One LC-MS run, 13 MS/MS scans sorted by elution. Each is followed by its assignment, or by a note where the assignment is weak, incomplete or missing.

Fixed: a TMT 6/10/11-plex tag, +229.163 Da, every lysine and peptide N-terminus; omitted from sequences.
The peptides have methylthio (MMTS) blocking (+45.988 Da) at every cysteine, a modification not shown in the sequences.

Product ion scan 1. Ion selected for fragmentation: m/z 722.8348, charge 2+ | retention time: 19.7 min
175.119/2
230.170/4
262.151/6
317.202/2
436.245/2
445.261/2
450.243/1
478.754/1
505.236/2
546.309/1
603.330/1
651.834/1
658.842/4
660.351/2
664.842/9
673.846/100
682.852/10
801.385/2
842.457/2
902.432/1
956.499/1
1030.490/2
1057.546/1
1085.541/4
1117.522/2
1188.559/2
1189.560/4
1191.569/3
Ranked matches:
* SGATGGLS[Phospho]GGESR - near certain
Modified residues: phosphorylation on S8
Molecular formula: C51[13C]4H95N17[15N]O25P
Backbone bonds with an ion: 8 of 12
Peak assignments: 175.119 y1+, 230.170 whole tag, 262.151 y2+, 317.202 b1+, 445.261 b3+, 505.236 y5+, 546.309 b4+, 603.330 b5+, 660.351 b6+, 673.846 precursor-H3PO4++, 801.385 y9-H3PO4+, 842.457 b8-H3PO4+, 902.432 y10-H3PO4+, 956.499 b10-H3PO4+, 1030.490 y12-H3PO4+, 1085.541 b11-H3PO4+

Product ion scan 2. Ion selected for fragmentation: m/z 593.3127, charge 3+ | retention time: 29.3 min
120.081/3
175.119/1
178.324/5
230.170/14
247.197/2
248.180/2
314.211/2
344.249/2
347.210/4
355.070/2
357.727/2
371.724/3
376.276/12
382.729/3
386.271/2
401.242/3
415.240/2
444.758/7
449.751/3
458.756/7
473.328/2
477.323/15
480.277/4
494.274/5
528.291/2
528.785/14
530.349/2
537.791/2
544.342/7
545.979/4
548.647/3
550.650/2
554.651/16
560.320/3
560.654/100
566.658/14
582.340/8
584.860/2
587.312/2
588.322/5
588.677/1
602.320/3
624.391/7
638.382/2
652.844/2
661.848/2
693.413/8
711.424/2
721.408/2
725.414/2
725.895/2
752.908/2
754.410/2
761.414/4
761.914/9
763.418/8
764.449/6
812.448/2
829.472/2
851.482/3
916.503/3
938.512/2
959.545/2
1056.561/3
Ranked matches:
* RPTASSSAS[Phospho]FTK - near certain
Modified residues: phosphorylation on S9
Molecular formula: C68[13C]8H127N18[15N]2O26P
Backbone bonds with an ion: 8 of 11
Peak assignments: 120.081 imm F, 230.170 whole tag, 347.210 y4-H3PO4++, 371.724 b5++, 376.276 y1+, 382.729 y5-H3PO4++, 386.271 b1+, 415.240 b6++, 449.751 b7-H2O++, 458.756 b7++, 477.323 y2+, 494.274 b8++, 528.785 b9-H3PO4++, 560.654 precursor-H3PO4+++, 587.312 precursor-H2O+++, 602.320 b10-H3PO4++, 624.391 y3+, 638.382 b4-NH3+, 652.844 b11-H3PO4++, 693.413 y4-H3PO4+, 725.414 b5-NH3+, 764.449 y5-H3PO4+, 812.448 b6-NH3+, 829.472 b6+, 851.482 y6-H3PO4+, 916.503 b7+, 938.512 y7-H3PO4+, 1056.561 b9-H3PO4+

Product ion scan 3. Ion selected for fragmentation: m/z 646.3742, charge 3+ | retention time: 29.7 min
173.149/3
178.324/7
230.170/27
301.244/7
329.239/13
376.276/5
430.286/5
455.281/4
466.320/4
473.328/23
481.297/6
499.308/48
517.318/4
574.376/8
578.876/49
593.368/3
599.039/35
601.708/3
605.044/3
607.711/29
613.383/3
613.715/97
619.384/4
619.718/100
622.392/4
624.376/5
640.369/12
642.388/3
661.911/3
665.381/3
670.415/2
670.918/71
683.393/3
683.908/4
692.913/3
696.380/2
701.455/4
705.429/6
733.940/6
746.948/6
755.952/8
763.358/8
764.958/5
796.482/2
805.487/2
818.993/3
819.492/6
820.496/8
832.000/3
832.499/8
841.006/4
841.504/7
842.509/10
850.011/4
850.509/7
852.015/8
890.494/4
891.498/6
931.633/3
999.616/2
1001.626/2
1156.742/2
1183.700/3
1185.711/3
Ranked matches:
* VTS[Phospho]PSPQKTPK - likely
* VTSPS[Phospho]PQKTPK - long shot
Peak assignments (first sequence): 230.170 whole tag, 301.244 a1+, 329.239 b1+, 376.276 y1+, 430.286 b2+, 466.320 y4++, 473.328 y2+, 499.308 b3-H3PO4+, 574.376 y3+, 578.876 y6++, 613.383 y7-H2O++, 613.715 precursor-H3PO4+++, 622.392 y7++, 640.369 precursor-H2O+++, 661.911 y8-H2O++, 670.918 y8++, 683.393 b5-H3PO4+, 683.908 b9-H3PO4++, 705.429 y9-H3PO4++, 755.952 y10-H3PO4++, 763.358 b5-H2O+, 931.633 y4+, 1156.742 y6+

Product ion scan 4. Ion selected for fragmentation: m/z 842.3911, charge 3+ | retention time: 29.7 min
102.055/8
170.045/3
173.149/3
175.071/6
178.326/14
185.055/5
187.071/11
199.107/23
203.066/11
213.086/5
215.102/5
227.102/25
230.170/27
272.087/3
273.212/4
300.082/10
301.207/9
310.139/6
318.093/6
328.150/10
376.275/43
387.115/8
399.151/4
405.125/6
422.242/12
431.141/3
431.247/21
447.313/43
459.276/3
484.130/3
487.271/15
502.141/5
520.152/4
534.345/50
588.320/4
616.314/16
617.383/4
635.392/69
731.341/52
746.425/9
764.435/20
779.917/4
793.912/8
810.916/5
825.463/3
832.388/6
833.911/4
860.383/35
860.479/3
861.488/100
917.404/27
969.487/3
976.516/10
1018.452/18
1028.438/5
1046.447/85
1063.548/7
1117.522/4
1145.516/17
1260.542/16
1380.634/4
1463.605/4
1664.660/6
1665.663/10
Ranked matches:
* AGEEDEGEVDSDSDPETSAK - very likely
Modified residues: only the fixed ones
Molecular formula: C96[13C]8H163N23[15N]2O47
Backbone bonds with an ion: 17 of 19
Peak assignments: 102.055 imm E, 175.071 int DS-CO, 185.055 int DS-H2O, 187.071 int GE, 199.107 int PE-CO, 203.066 int DS, 213.086 int DP, 215.102 int VD, 227.102 int PE, 230.170 whole tag, 273.212 a1+, 300.082 int DSD-H2O, 301.207 b1+, 310.139 int PET-H2O, 318.093 int DSD, 328.150 int PET, 376.275 y1+, 405.125 int DSDS, 422.242 y6-H2O++, 431.141 int GEED, 431.247 y6++, 447.313 y2+, 459.276 a3+, 487.271 b3+, 534.345 y3+, 588.320 a4+, 616.314 b4+, 617.383 y4-H2O+, 635.392 y4+, 731.341 b5+, 746.425 y5-H2O+, 764.435 y5+, 832.388 a6+, 860.383 b6+, 861.488 y6+, 917.404 b7+, 976.516 y7+, 1018.452 a8+, 1028.438 b8-H2O+, 1046.447 b8+, 1063.548 y8+, 1117.522 a9+, 1145.516 b9+, 1260.542 b10+, 1380.634 y11+, 1664.660 b14+, 1665.663 b14+ 13C

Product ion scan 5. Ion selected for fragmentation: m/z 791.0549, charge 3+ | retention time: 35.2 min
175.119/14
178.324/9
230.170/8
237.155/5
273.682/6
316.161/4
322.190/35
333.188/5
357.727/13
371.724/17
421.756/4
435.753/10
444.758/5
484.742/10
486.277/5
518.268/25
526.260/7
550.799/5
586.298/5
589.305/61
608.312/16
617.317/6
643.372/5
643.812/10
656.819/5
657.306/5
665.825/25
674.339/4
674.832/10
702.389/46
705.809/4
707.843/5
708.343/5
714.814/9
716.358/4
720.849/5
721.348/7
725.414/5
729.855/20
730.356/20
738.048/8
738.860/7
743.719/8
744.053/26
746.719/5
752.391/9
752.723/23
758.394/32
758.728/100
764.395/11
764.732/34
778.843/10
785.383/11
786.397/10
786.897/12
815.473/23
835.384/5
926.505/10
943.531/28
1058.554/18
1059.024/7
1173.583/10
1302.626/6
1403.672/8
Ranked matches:
* SRTS[Phospho]VQTEDDQLIAGQSAR - likely
* S[Phospho]RTSVQTEDDQLIAGQSAR - long shot
* SRT[Phospho]SVQTEDDQLIAGQSAR - long shot
Peak assignments (first sequence): 175.119 y1+, 230.170 whole tag, 237.155 b2++, 316.161 y3-NH3+, 322.190 b4-H3PO4++, 333.188 y3+, 371.724 b5-H3PO4++, 435.753 b6-H3PO4++, 484.742 b6++, 486.277 b7-H3PO4++, 518.268 y5+, 526.260 b7-H2O++, 550.799 b8-H3PO4++, 589.305 y6+, 608.312 b9-H3PO4++, 643.372 b4-H3PO4+, 657.306 b9++, 665.825 b10-H3PO4++, 702.389 y7+, 705.809 b10-H2O++, 714.814 b10++, 729.855 b11-H3PO4++, 730.356 b11-H3PO4++ 13C, 758.394 precursor-H3PO4+++, 778.843 b11++, 785.383 precursor-NH3+++, 786.397 b12-H3PO4++, 786.897 b12-H3PO4++ 13C, 815.473 y8+, 835.384 b12++, 926.505 y9-NH3+, 943.531 y9+, 1058.554 y10+, 1173.583 y11+, 1302.626 y12+, 1403.672 y13+

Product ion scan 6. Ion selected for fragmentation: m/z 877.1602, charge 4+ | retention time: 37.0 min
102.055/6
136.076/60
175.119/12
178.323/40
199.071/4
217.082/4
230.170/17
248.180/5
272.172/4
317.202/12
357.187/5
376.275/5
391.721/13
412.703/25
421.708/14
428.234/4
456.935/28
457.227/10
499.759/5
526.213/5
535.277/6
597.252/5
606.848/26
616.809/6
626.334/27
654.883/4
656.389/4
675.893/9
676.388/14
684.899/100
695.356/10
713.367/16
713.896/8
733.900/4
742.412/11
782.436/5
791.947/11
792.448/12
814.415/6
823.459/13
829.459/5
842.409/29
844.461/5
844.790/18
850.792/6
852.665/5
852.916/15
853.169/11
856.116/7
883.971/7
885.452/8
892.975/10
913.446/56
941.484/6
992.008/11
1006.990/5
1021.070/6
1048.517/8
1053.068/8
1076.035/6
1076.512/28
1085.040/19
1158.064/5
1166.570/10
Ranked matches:
* SPPDSEAYYGETDS[Phospho]DVDGPATQEKPRR - very likely
* SPPDSEAYYGET[Phospho]DSDVDGPATQEKPRR - long shot
Modified residues: phosphorylation on S14
Molecular formula: C140[13C]8H228N37[15N]2O57P
Backbone bonds with an ion: 11 of 26
Peak assignments (first sequence): 102.055 imm E, 136.076 imm Y, 175.119 y1+, 199.071 int SE-H2O, 217.082 int SE, 230.170 whole tag, 317.202 b1+, 456.935 y10+++, 526.213 int PPDSE, 597.252 int PPDSEA, 626.334 b4+, 656.389 y9++, 675.893 y10-H2O++, 676.388 y10-NH3++, 684.899 y10++, 695.356 b5-H2O+, 713.367 b5+, 733.900 y11-NH3++, 742.412 y11++, 791.947 y12++, 792.448 y12++ 13C, 814.415 a6+, 842.409 b6+, 852.665 precursor-H3PO4++++, 852.916 precursor-H3PO4++++ 13C, 853.169 precursor-H3PO4++++ 13C2, 883.971 y14-H3PO4++, 885.452 a7+, 913.446 b7+, 941.484 y15-H3PO4++, 992.008 y16-H3PO4++, 1048.517 a8+, 1076.512 b8+, 1085.040 y18-H3PO4++, 1166.570 y19-H3PO4++

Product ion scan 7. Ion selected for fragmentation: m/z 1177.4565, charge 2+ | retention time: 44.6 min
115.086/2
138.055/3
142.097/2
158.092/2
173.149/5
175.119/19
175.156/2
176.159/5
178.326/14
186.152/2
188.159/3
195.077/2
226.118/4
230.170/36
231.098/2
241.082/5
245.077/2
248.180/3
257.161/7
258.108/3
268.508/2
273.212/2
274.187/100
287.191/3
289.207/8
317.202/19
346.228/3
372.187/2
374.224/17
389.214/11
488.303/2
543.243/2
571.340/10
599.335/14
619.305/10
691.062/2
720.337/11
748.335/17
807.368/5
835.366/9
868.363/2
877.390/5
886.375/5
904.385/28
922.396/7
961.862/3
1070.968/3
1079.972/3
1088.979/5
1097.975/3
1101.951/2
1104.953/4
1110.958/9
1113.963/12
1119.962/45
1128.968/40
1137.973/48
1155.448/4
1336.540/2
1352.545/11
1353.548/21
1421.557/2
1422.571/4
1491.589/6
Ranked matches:
* SGPQCSS[Phospho]PTCQEETEDVR - very likely
* SGPQCSSPT[Phospho]CQEETEDVR - long shot
Modified residues: phosphorylation on S7
Molecular formula: C85[13C]4H146N24[15N]O39PS4
Backbone bonds with an ion: 11 of 17
Peak assignments (first sequence): 158.092 y1-NH3+, 175.119 y1+, 226.118 int PQ, 230.170 whole tag, 231.098 int ET, 245.077 int ED, 257.161 y2-NH3+, 258.108 int QE, 274.187 y2+, 289.207 a1+, 317.202 b1+, 346.228 a2+, 372.187 y3-NH3+, 374.224 b2+, 389.214 y3+, 571.340 a4+, 599.335 b4+, 619.305 y5+, 720.337 a5+, 748.335 b5+, 807.368 a6+, 835.366 b6+, 877.390 y7+, 904.385 b7-H3PO4+, 1352.545 y11+, 1421.557 y12-H3PO4+, 1422.571 y12-H3PO4+ 13C

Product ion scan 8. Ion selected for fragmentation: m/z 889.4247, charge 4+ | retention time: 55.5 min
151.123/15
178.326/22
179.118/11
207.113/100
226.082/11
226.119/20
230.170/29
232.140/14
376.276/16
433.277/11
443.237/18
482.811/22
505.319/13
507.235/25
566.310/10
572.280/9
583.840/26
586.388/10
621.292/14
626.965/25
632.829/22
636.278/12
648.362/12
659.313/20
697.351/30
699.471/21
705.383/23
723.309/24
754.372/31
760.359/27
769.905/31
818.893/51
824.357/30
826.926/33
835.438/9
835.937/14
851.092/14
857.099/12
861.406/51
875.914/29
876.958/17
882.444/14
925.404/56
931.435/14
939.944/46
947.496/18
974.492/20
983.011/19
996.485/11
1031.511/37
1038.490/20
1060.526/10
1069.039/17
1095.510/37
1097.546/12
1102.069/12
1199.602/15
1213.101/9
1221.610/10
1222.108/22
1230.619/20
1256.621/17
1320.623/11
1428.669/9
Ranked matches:
* VTRLPS[Phospho]VSDENENQLAGDGPAGLTTSEGAM[Oxidation]GR - near certain
Modified residues: phosphorylation on S6 and oxidation on M30
Molecular formula: C139[13C]4H238N42[15N]O58PS
Backbone bonds with an ion: 18 of 31
Peak assignments: 226.119 int GPA, 230.170 whole tag, 232.140 y2+, 433.277 b6-H3PO4++, 443.237 y5-CH4SO+, 482.811 b7-H3PO4++, 507.235 y5+, 566.310 b8-H2O++, 572.280 y6-CH4SO+, 583.840 b9-H3PO4++, 586.388 b3+, 632.829 b9++, 636.278 y6+, 648.362 b10-H3PO4++, 659.313 y7-CH4SO+, 697.351 b10++, 699.471 b4+, 705.383 b11-H3PO4++, 723.309 y7+, 754.372 b11++, 760.359 y8-CH4SO+, 769.905 b12-H3PO4++, 818.893 b12++, 824.357 y8+, 826.926 b13-H3PO4++, 861.406 y9-CH4SO+, 875.914 b13++, 925.404 y9+, 931.435 b14-NH3++, 939.944 b14++, 947.496 b15-H3PO4++, 974.492 y10-CH4SO+, 983.011 b16-H3PO4++, 996.485 b15++, 1031.511 y11-CH4SO+, 1038.490 y10+, 1069.039 b18-H3PO4++, 1095.510 y11+, 1097.546 b19-H3PO4++, 1199.602 y13-CH4SO+, 1256.621 y14-CH4SO+, 1320.623 y14+, 1428.669 y16-CH4SO+

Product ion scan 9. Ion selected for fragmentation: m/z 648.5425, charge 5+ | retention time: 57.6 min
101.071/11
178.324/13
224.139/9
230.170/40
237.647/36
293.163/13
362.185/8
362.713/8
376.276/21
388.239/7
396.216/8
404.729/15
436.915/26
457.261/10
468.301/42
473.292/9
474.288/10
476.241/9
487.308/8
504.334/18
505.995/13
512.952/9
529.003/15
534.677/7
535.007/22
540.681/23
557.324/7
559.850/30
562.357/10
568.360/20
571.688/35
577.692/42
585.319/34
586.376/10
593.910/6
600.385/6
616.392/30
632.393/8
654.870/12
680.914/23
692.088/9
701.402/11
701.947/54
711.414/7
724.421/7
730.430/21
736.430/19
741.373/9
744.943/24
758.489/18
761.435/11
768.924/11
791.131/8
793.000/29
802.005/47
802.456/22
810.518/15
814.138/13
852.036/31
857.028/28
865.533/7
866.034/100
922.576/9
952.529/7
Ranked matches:
* SAS[Phospho]QS[Phospho]SLDKLDQELKEQQK - toss-up
* SAS[Phospho]QSS[Phospho]LDKLDQELKEQQK - toss-up
Peak assignments (first sequence): 101.071 imm Q, 230.170 whole tag, 376.276 y1+, 388.239 b2+, 457.261 b3-H3PO4+, 487.308 y2-NH3+, 504.334 y2+, 559.850 y5++, 585.319 b4-H3PO4+, 586.376 int LDK, 616.392 y6++, 632.393 y3+, 680.914 y7++, 692.088 y11+++, 701.402 int DKLD, 730.430 y12+++, 736.430 y8-NH3++, 744.943 y8++, 761.435 y4+, 802.456 y9++

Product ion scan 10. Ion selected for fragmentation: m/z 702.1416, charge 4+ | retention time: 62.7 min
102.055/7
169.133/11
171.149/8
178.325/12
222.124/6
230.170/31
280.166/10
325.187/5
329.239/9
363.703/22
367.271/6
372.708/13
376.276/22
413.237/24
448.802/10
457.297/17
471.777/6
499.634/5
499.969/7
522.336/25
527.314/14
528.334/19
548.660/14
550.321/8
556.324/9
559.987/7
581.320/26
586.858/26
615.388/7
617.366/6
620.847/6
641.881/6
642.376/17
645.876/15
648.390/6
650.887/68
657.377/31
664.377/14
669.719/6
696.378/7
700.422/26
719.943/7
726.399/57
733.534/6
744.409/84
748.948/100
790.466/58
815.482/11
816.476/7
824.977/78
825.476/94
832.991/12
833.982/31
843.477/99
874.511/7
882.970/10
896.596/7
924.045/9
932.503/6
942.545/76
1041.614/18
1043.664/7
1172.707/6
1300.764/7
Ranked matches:
* VQAESVVVST[Phospho]PVQEFYKK - very likely
Modified residues: phosphorylation on T10
Molecular formula: C117[13C]12H209N25[15N]3O38P
Backbone bonds with an ion: 16 of 17
Peak assignments: 102.055 imm E, 230.170 whole tag, 325.187 int PVQ, 329.239 b1+, 367.271 y2++, 376.276 y1+, 448.802 y3++, 457.297 b2+, 499.634 y8+++, 499.969 y8+++ 13C, 522.336 y4++, 528.334 b3+, 586.858 y5++, 641.881 y6-H2O++, 642.376 y6-NH3++, 650.887 y6++, 657.377 b4+, 700.422 y7++, 726.399 b5-H2O+, 733.534 y2+, 744.409 b5+, 748.948 y8++, 790.466 y9-H3PO4++, 815.482 a6+, 833.982 y10-H3PO4++, 843.477 b6+, 882.970 y10++, 896.596 y3+, 932.503 y11++, 942.545 b7+, 1041.614 b8+, 1043.664 y4+, 1172.707 y5+, 1300.764 y6+

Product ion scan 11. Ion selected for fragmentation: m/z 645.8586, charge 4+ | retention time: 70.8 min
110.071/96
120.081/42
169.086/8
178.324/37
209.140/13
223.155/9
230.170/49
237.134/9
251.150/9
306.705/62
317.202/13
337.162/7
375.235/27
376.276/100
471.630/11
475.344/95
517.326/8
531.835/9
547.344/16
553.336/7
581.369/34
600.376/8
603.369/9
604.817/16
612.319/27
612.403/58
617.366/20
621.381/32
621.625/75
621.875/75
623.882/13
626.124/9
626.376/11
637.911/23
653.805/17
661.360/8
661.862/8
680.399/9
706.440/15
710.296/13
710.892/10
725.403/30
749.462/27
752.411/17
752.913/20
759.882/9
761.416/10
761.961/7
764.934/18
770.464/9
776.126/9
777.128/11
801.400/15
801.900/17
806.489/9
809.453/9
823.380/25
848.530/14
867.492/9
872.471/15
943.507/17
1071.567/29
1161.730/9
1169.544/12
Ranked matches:
* SPS[Phospho]ELFAQHIVTIVHHVK - very likely
* S[Phospho]PSELFAQHIVTIVHHVK - long shot
Modified residues: phosphorylation on S3
Molecular formula: C110[13C]8H189N28[15N]2O32P
Backbone bonds with an ion: 13 of 17
Peak assignments (first sequence): 110.071 imm H, 120.081 imm F, 209.140 int VH-CO, 223.155 int HI-CO, 230.170 whole tag, 237.134 int VH, 251.150 int HI, 306.705 y3++, 317.202 b1+, 337.162 int AQH, 375.235 y4++, 376.276 y1+, 475.344 y2+, 531.835 y7++, 581.369 y8++, 604.817 b9-H3PO4++, 612.319 b4-H3PO4+, 612.403 y3+, 637.911 y9++, 653.805 b9++, 661.360 b10-H3PO4++, 661.862 b10-H3PO4++ 13C, 706.440 y10++, 710.296 b4+, 710.892 b11-H3PO4++, 725.403 b5-H3PO4+, 749.462 y4+, 759.882 b11++, 761.416 b12-H3PO4++, 761.961 y11-NH3++, 770.464 y11++, 801.400 b12-H2O++, 801.900 b12-H2O++ 13C, 823.380 b5+, 848.530 y5+, 867.492 b14-H3PO4++, 872.471 b6-H3PO4+, 943.507 b7-H3PO4+, 1071.567 b8-H3PO4+, 1161.730 y8+, 1169.544 b8+

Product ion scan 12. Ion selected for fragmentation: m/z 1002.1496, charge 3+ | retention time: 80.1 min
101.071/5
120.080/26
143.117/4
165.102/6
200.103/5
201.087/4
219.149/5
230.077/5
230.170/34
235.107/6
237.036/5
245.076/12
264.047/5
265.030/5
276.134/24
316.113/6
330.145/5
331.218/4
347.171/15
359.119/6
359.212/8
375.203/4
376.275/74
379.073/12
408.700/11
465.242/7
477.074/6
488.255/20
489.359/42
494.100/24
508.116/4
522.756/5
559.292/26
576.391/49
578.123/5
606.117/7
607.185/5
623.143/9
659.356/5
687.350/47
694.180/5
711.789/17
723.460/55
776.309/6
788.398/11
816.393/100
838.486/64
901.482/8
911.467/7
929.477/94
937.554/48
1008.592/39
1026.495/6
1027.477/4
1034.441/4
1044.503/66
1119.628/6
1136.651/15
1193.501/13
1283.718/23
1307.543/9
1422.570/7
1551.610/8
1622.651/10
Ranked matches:
* EEAQEIDCNDEAVFQAVDFSLK - near certain
Modified residues: only the fixed ones
Molecular formula: C124[13C]8H204N28[15N]2O45S2
Backbone bonds with an ion: 21 of 21
Peak assignments: 101.071 imm Q, 120.080 imm F, 200.103 int AQ, 201.087 int EA, 230.077 int ND, 230.170 whole tag, 235.107 int FS, 237.036 int DC-CO, 245.076 int DE, 264.047 int CN, 265.030 int DC, 276.134 int FQ, 316.113 int DEA, 331.218 a1+, 347.171 int FQA, 359.119 int NDE, 359.212 b1+, 375.203 int VFQ, 376.275 y1+, 379.073 int DCN, 488.255 b2+, 489.359 y2+, 494.100 int DCND, 508.116 int CNDE, 559.292 b3+, 576.391 y3+, 659.356 a4+, 687.350 b4+, 723.460 y4+, 788.398 a5+, 816.393 b5+, 838.486 y5+, 901.482 a6+, 911.467 b6-H2O+, 929.477 b6+, 937.554 y6+, 1008.592 y7+, 1026.495 b7-H2O+, 1027.477 b7-NH3+, 1044.503 b7+, 1119.628 y8-NH3+, 1136.651 y8+, 1193.501 b8+, 1283.718 y9+, 1307.543 b9+, 1422.570 b10+, 1551.610 b11+, 1622.651 b12+

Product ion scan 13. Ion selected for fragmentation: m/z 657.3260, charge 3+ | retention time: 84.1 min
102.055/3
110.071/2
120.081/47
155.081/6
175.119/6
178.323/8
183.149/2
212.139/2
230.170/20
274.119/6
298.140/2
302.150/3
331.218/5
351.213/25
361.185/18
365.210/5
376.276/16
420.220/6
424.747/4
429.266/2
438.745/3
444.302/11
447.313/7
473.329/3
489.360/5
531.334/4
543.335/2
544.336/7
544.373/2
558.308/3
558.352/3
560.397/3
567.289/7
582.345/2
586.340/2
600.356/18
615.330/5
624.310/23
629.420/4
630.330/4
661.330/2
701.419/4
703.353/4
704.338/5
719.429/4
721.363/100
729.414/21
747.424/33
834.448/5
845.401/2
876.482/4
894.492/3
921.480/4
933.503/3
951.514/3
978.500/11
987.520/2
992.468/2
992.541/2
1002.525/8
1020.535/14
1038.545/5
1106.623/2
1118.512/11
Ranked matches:
* TLSS[Phospho]FFGSLPGFSSAR - near certain
Modified residues: phosphorylation on S4
Molecular formula: C84[13C]4H134N20[15N]O28P
Backbone bonds with an ion: 12 of 15
Peak assignments: 120.081 imm F, 155.081 int PG, 175.119 y1+, 230.170 whole tag, 302.150 int PGF, 331.218 b1+, 361.185 y7++, 420.220 y4+, 444.302 b2+, 531.334 b3+, 567.289 y5+, 600.356 b4-H3PO4+, 624.310 y6+, 703.353 y7-H2O+, 704.338 y7-NH3+, 721.363 y7+, 747.424 b5-H3PO4+, 834.448 y8+, 845.401 b5+, 894.492 b6-H3PO4+, 921.480 y9+, 951.514 b7-H3PO4+, 978.500 y10+, 992.468 b6+, 1038.545 b8-H3PO4+, 1118.512 b8-H2O+

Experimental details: The sample analysed here came from Mus musculus. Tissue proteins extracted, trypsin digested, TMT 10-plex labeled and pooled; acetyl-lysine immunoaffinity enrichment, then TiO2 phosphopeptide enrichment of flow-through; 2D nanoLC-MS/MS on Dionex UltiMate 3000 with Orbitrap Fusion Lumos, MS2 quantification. The sample: strain: C57BL/6J; material: quadriceps muscle; extract: TiO2 phosphopeptide enrichment (acetyl-lysine flow-through); sex: male; mixed groups: young, aged, aged + Corylin, pooled reference. Peptides were produced with trypsin as the protease. Recorded on Orbitrap Fusion Lumos.